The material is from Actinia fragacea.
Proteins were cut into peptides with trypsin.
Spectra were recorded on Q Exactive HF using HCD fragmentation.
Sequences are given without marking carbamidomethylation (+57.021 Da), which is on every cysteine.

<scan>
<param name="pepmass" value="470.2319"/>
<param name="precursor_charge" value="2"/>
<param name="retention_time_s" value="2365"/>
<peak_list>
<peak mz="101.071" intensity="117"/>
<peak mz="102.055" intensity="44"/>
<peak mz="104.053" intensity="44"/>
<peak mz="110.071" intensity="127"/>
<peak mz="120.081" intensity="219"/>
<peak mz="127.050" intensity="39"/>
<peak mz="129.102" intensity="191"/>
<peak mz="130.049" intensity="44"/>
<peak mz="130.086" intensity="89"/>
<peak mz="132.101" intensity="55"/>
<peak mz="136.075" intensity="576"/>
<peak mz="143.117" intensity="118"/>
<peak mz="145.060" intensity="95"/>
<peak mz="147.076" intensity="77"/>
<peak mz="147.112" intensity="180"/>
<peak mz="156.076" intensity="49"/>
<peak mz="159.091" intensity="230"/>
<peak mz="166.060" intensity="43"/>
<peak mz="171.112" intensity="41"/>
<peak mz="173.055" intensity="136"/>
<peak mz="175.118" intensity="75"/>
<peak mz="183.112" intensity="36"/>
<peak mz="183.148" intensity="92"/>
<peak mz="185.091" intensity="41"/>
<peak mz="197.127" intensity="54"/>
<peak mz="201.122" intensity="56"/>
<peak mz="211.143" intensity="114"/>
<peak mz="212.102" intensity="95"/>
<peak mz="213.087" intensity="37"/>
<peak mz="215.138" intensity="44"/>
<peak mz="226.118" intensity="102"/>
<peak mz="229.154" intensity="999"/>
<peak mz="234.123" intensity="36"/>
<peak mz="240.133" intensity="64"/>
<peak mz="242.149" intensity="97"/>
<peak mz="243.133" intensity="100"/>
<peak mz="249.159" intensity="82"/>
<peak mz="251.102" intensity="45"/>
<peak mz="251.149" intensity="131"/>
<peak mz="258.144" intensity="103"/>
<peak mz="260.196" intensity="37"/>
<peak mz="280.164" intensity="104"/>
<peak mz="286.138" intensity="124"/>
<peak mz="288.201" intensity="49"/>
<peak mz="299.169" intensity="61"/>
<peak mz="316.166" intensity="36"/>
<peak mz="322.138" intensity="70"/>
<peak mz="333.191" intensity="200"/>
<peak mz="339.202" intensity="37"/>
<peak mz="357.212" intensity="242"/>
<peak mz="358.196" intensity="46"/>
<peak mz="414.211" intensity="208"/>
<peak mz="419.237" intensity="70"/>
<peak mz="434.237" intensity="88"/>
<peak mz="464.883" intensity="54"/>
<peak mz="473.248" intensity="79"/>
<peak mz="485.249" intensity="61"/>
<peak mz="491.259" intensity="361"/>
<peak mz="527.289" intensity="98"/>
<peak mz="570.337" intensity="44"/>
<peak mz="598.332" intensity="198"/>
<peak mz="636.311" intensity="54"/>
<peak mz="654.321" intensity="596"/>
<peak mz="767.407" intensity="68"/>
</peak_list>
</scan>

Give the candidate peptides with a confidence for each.
DGLYGTWK, firm, 99%

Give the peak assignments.
129.102: y1-H2O | 130.086: y1-NH3 | 136.075: imm(Y) | 145.060: a2 | 147.112: y1 | 159.091: imm(W) | 173.055: b2 | 258.144: a3 | 286.138: b3 | 316.166: y2-NH3 | 322.138: int. YGT | 333.191: y2 | 434.237: y3 | 473.248: y4-H2O | 491.259: y4 | 636.311: y5-H2O | 654.321: y5 | 767.407: y6

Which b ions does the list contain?
b2 and b3.

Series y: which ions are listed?
y1, y2, y3, y4, y5 and y6.

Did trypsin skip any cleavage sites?
No site was missed.